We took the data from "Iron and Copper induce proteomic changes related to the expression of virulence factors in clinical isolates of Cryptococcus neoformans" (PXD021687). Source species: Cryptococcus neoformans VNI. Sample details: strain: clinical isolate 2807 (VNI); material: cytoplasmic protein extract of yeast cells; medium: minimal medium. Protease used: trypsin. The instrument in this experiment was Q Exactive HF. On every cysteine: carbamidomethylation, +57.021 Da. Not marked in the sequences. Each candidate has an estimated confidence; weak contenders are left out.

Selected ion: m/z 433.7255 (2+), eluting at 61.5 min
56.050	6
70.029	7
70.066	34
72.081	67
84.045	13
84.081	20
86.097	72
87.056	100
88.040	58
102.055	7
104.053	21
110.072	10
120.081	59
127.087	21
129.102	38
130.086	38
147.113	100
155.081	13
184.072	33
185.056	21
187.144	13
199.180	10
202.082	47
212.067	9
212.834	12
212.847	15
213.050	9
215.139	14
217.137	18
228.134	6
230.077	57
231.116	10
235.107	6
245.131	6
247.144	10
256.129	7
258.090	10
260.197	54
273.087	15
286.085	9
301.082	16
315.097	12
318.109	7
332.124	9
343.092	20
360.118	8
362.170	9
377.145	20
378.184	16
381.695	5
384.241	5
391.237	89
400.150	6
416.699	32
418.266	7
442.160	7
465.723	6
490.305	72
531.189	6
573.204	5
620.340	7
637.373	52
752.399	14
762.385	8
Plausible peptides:
#1 NDFVMIK	near certain
Modified residues: none
Molecular formula: C39H63N9O11S
Share of listed intensity explained: 71%
Bond coverage: 6 of 6
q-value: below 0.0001
Protein match: Large subunit ribosomal protein L3 (CNAG_01884, J9VXE8)
Observed mass: 865.436 Da
Order not fixed by the main ion series: none
Assigned peaks:
imm V 72.081
imm K-NH3 84.081
imm L/I 86.097
a1 87.056
imm D 88.040
imm M 104.053
imm F 120.081
y1-H2O 129.102
y1-NH3 130.086
y1 147.113
a2 202.082
b2-H2O 212.067
b2-NH3 213.050
internal-MI-CO 217.137
b2 230.077
internal-VM 231.116
internal-MI 245.131
internal-FV 247.144
y2 260.197
b3-NH3 360.118
internal-DFV 362.170
b3 377.145
internal-FVM 378.184
y3 391.237
y4 490.305
y5 637.373
y6 752.399